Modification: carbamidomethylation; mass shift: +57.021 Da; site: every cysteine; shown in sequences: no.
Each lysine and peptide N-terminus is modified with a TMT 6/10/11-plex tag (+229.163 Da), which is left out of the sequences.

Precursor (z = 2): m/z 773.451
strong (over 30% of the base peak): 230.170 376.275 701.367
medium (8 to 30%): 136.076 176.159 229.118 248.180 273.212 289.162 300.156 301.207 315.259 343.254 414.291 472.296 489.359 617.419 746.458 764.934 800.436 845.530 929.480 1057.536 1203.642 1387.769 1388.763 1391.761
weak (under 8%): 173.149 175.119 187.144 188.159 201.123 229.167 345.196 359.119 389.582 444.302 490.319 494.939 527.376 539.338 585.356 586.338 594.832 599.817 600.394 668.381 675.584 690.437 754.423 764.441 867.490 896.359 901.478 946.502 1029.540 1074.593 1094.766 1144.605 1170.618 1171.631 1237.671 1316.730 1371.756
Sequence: LENDVEQLK (99%)
Intensity explained: 65% | Cleavages seen: 8 of 8 | Protein: Pleckstrin homology domain-containing family A member 7 (PLEKHA7, Q6IQ23) | Protein positions: 781-789 | Observed mass: 1544.887 Da | Stretches of unproven order: none
Fragment assignments:
mz,ion
201.123,internal VE-28
229.118,internal VE
230.170,whole tag
315.259,a1
343.254,b1
359.119,internal END
376.275,y1
444.302,a2
472.296,b2
489.359,y2
586.338,b3
600.394,y3-17
617.419,y3
701.367,b4
746.458,y4
764.441,precursor-18^2+
764.934,precursor-17^2+
800.436,b5
845.530,y5
901.478,a6
929.480,b6
1029.540,a7
1057.536,b7
1074.593,y7
1170.618,b8
1171.631,b8 13C
1203.642,y8

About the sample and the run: The sample is from Homo sapiens. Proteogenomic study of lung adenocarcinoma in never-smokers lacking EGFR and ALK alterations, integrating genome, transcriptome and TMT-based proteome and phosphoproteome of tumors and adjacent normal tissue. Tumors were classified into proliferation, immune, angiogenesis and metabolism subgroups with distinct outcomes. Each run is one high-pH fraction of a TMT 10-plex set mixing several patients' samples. Sample conditions: material: lung tissue; clinical group: never-smoker lung adenocarcinoma without EGFR or ALK alteration; extract: tryptic peptides, high-pH reversed-phase fraction, global proteome; fraction: 3. The protein sample was treated with trypsin for digestion. MS/MS on Q Exactive, fragmentation by HCD.